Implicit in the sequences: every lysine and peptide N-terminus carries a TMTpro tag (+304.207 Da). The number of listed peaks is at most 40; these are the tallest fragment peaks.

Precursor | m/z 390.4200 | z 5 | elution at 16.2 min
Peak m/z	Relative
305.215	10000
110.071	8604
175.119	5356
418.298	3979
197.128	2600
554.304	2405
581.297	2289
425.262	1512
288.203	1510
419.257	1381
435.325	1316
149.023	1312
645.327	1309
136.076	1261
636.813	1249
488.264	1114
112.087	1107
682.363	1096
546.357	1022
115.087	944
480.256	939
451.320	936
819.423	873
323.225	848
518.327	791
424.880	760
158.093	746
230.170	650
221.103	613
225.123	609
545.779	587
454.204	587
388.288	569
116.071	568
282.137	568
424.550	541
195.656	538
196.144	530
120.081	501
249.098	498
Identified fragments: 175.119 -> y1 +R, 288.203 -> y2 +I, 425.262 -> y3 +H, 554.304 -> y4 +E, 682.363 -> y5 +Q, 819.423 -> y6 +H, 488.264 -> y7²⁺ +R, 545.779 -> y8²⁺ +D, 581.297 -> y9²⁺ +A, 645.327 -> y10²⁺ +Q, 418.298 -> b1 +L, 546.357 -> b2 +Q, 158.093 -> y1-NH3, 636.813 -> y10-NH3²⁺, 110.071 -> immonium H, 112.087 -> immonium R-NH3, 305.215 -> cleaved tag
Assignment: LQLQADRHQEHIR (99%)
Modified residues: only the fixed ones; Calculated monoisotopic mass: 1947.0723 Da; Error: -4.5 ppm; Share of listed intensity explained: 69%; Backbone bonds with an ion: 12 of 12; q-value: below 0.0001; Protein match: DNA repair protein RAD50 (RAD50, Q92878); Residues: 353-365; Organism: Homo sapiens; Order not shown by the fragments: none

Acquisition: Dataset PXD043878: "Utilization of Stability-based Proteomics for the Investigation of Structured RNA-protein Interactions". The sample comes from Homo sapiens. Experimental condition: strain: LNCaP; material: nuclear lysate. Digestion was done with trypsin. Peptides were fragmented with HCD and the spectra were recorded on Orbitrap Exploris 480.